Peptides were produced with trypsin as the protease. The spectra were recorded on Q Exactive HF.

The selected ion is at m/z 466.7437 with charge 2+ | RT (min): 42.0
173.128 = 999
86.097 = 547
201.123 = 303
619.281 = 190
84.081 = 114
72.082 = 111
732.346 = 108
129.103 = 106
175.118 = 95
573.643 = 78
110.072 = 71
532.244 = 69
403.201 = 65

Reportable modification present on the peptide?
No modifications to list.

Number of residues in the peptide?
The peptide has 8 residues.

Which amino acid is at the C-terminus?
R = arginine.

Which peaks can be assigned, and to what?
175.118 y1 +R; 403.201 y3 +NN; 532.244 y4 +E; 619.281 y5 +S; 201.123 b2 +SL; 173.128 a2; 86.097 imm(L/I)

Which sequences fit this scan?
SLLSENNR
Assignment confidence: firm, 99%

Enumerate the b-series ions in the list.
b2.

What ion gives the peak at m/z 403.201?
You are looking at y3 at m/z 403.201, which corresponds to the last 3 residues (NNR), charge 1+.